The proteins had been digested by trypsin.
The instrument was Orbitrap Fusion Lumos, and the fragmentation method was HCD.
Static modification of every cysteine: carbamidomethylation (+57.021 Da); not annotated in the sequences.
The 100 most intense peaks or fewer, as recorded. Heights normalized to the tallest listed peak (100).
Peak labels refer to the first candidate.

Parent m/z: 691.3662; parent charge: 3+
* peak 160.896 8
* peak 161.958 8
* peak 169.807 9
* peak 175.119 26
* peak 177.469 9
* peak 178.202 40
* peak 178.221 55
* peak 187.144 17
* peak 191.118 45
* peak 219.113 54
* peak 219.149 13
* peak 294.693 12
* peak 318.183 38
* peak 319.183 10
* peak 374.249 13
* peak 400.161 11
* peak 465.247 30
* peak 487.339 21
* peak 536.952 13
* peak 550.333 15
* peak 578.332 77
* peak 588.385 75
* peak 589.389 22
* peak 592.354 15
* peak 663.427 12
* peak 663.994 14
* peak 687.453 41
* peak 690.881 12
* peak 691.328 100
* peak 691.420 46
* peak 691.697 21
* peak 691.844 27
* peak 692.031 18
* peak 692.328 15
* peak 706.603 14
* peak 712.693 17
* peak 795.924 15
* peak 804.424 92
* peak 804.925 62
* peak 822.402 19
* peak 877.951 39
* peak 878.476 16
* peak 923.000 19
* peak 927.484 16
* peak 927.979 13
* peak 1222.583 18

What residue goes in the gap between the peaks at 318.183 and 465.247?
Gap: 147.064 | Match: phenylalanine (F) | Residue mass: 147.068

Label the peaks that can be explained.
| m/z | ion |
|---|---|
| 175.119 | y(1) |
| 374.249 | y(3) |
| 487.339 | y(4) |
| 588.385 | y(5) |
| 294.693 | y(5)(2+) |
| 687.453 | y(6) |
| 804.424 | y(14)(2+) |
| 877.951 | y(15)(2+) |
| 927.484 | y(16)(2+) |
| 219.113 | b(2) |
| 318.183 | b(3) |
| 465.247 | b(4) |
| 1222.583 | b(11) |
| 795.924 | y(14)-NH3(2+) |
| 191.118 | a(2) |
| 319.183 | b(3) M+1 |
| 589.389 | y(5) M+1 |
| 804.925 | y(14)(2+) M+1 |
| 927.979 | y(16)(2+) M+1 |

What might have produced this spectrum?
AFVFPKESDNSYVTLKAR
Chance of being right: 0.99
Runners-up: nothing close

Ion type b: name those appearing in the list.
b2, b3, b4 and b11.

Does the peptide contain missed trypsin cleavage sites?
The enzyme failed to cut after K6 and K16, giving a count of 2.